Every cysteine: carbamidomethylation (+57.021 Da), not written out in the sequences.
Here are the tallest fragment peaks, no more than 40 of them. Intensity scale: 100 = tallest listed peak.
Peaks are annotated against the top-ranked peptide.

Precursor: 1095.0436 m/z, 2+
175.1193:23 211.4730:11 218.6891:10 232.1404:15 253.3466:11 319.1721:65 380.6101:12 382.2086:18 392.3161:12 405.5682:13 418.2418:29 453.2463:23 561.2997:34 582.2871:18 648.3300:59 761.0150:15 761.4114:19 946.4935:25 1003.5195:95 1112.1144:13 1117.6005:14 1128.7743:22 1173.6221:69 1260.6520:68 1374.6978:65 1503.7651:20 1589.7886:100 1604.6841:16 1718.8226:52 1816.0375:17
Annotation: 175.12 [y1] | 232.14 [y2] | 319.17 [y3] | 418.24 [y4] | 561.30 [y5] | 648.33 [y6] | 761.41 [y7] | 946.49 [y9] | 1003.52 [y10] | 1173.62 [y12] | 1260.65 [y13] | 1374.70 [y14] | 1589.79 [y16] | 1718.82 [y17] | 382.21 [b5-H2O] | 453.25 [b6-H2O] | 582.29 [b7-H2O]
Ranked matches:
#1 AGLGTAESQNSGLGGQLSE[Methyl]VSGR | very likely, 90%
Modified residues: methylation on E19; Calculated monoisotopic mass: 2188.0720 Da; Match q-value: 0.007; Species: Mus musculus; Order taken from the database: A1-A6, S8-Q9, G12-L13, G15-Q16

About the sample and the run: Species in the dataset: Homo sapiens and Mus musculus. Sample conditions: strain: C2 myotubes; material: myotube lysate pull-down eluate (gel band). Proteins were digested with trypsin. Note that the instrument was Q Exactive. Charge deconvolution was applied to those fragments whose charge was readable.